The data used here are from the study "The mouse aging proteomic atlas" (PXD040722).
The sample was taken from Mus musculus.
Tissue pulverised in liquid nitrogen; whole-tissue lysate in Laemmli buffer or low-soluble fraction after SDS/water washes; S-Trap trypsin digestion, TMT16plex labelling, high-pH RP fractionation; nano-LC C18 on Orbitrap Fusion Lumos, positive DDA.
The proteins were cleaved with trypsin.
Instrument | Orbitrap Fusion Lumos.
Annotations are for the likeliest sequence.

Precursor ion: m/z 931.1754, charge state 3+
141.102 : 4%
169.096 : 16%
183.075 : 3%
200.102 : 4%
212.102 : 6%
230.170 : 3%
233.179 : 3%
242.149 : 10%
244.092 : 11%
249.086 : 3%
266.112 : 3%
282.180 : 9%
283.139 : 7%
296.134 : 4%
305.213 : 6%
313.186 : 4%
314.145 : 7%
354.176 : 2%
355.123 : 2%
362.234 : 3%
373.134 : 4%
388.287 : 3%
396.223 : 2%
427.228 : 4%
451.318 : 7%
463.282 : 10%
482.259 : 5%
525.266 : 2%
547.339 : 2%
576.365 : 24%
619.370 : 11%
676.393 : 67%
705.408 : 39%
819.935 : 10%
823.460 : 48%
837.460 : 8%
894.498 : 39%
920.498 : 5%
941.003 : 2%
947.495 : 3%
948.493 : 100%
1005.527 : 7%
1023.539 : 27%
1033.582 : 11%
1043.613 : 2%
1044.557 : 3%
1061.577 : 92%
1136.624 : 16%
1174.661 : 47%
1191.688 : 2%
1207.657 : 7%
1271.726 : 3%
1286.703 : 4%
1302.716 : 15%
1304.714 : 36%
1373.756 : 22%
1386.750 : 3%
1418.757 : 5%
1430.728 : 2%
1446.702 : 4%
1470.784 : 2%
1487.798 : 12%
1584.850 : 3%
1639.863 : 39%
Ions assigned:
141.102  int(PA-CO)
169.096  int(PA)
200.102  int(QA)
212.102  int(NP)
242.149  int(QI)
244.092  int(DQ)
282.180  int(PAL)
283.139  int(ANP)
305.213  intact tag
313.186  int(IQA)
314.145  int(QAN)
354.176  int(ANPA)
355.123  int(EDQ-H2O)
362.234  b1
373.134  int(EDQ)
396.223  int(NPAL)
427.228  int(IQAN)
451.318  y1
463.282  b2
482.259  int(PALEA)
576.365  b3
619.370  y3
676.393  y4
705.408  b4
823.460  y5
894.498  y6
920.498  a6
948.493  b6
1005.527  y7-H2O
1023.539  y7
1033.582  a7
1044.557  b7-NH3
1061.577  b7
1136.624  y8
1174.661  b8
1207.657  y9
1286.703  y10-H2O
1302.716  b9
1304.714  y10
1373.756  b10
1418.757  y11
1470.784  b11-NH3
1487.798  b11
1584.850  b12
Sequence: [+304.2071]-GTLEDQIIQANPALEAFGN[-17.0265]AK[+304.2071]
Confidence: favoured
Neutral mass: 2790.504 Da